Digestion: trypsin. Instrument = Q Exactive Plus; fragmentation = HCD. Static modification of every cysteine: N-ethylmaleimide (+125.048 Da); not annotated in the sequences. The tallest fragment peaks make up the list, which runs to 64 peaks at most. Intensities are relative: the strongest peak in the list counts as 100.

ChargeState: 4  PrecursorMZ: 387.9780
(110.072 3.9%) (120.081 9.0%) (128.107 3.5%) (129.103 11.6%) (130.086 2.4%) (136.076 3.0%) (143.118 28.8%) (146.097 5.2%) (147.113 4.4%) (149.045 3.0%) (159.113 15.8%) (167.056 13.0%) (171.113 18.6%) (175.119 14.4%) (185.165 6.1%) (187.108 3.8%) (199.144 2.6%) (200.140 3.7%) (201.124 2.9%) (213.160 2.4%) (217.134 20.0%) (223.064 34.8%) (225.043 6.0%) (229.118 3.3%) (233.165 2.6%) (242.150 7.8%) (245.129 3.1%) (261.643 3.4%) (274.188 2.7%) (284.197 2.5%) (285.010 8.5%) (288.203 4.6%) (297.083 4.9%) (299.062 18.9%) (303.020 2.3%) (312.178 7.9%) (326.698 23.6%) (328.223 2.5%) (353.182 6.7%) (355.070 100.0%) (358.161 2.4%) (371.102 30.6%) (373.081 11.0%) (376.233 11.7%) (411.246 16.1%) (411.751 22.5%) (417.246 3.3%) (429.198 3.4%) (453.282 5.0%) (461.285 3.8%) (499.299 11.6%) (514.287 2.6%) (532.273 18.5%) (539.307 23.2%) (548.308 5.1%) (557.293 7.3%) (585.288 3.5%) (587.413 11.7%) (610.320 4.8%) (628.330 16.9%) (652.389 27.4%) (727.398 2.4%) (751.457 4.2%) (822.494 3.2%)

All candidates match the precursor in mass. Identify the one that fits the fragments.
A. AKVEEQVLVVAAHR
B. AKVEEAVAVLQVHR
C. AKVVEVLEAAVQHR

B
Per candidate, the matched b and y ions number 6 for A, 15 for B and 4 for C.

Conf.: near certain
Interpreted peaks: 110.072: immonium H; 175.119: y1; 200.140: b2; 242.150: AVA internal; 261.643: y4-NH3^2+; 284.197: AVL internal; 312.178: y2; 326.698: y5^2+; 358.161: VEE internal; 376.233: y6^2+; 411.246: y3; 411.751: y7^2+; 429.198: VEEA internal; 461.285: y8^2+; 539.307: y4; 557.293: b5; 610.320: b6-H2O; 628.330: b6; 652.389: y5; 727.398: b7; 751.457: y6; 822.494: y7